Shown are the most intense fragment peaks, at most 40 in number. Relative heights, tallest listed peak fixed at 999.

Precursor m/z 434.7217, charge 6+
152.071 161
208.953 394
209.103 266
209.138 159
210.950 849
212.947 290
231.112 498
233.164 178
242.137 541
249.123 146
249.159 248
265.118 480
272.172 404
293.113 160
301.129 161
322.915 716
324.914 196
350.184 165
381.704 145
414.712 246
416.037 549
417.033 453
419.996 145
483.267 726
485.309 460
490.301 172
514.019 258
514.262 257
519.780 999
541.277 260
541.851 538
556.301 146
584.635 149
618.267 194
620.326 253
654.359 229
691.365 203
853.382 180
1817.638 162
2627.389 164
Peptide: YEFLYHEYLAHVPLHAHPNPR
Confidence in the match: good
Molecular formula: C124H171N33O30
Calculated mass: 2602.2870 Da
Explained intensity: 34%
Cleavages seen: 8 of 20
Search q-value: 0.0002
From protein: Polyamine aminopropyltransferase 1 (speE1, O66473)
Position in protein: 59-79
Observed mass: 2602.287 Da
Order taken from the database: Y1-E2, F3-H6, E7-V12, P13-L14, P18-N19, P20-R21
Labelled peaks:
152.071 161 ?
208.953 394 ?
209.103 266 ?
209.138 159 ?
210.950 849 ?
212.947 290 ?
231.112 498 ?
233.164 178 ?
242.137 541 y(4)++
249.123 146 ?
249.159 248 ?
265.118 480 a(2)
272.172 404 y(2)
293.113 160 b(2)
301.129 161 ?
322.915 716 ?
324.914 196 ?
350.184 165 ?
381.704 145 ?
414.712 246 y(7)++
416.037 549 ?
417.033 453 ?
419.996 145 ?
483.267 726 y(4)
485.309 460 ?
490.301 172 ?
514.019 258 ?
514.262 257 ?
519.780 999 y(9)++
541.277 260 ?
541.851 538 ?
556.301 146 int. PLHAH
584.635 149 ?
618.267 194 ?
620.326 253 y(5)
654.359 229 ?
691.365 203 y(6)
853.382 180 b(6)
1817.638 162 ?
2627.389 164 ?

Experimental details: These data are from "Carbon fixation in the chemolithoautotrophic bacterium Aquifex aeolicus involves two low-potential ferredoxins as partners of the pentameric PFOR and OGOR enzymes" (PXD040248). The sample was taken from Aquifex aeolicus. Protein digestion was performed with trypsin. Spectra from Q Exactive, fragmentation method HCD.